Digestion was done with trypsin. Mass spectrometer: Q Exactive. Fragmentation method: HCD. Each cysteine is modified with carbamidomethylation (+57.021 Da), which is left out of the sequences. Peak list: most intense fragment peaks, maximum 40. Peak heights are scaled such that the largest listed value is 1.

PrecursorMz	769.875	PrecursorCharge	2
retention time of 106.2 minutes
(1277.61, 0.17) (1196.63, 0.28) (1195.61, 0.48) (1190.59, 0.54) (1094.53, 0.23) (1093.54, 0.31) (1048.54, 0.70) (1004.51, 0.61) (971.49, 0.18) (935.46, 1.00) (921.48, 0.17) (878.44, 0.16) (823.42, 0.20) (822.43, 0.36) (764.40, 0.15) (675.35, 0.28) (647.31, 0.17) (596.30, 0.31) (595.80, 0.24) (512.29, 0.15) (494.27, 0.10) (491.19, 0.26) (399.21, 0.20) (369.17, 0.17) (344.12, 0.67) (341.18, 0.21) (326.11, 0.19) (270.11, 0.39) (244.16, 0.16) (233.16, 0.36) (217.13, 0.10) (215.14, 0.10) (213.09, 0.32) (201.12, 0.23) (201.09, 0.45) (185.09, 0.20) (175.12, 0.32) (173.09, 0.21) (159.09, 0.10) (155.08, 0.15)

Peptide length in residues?
Number of residues: 14.

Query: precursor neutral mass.
1537.735 Da = 2 × (m/z − 1.00728).

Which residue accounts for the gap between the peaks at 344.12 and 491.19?
Taking the difference yields 147.07, in agreement with phenylalanine (F), residue mass 147.07.

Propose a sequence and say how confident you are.
DPMFLGNNGVATFR [99%]

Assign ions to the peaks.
[(175.12, "y1"), (185.09, "a2"), (213.09, "b2"), (326.11, "b3-H2O"), (344.12, "b3"), (491.19, "b4"), (494.27, "y4"), (764.40, "y7"), (878.44, "y8"), (935.46, "y9"), (1048.54, "y10"), (1195.61, "y11")]

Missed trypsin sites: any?
No missed cleavages.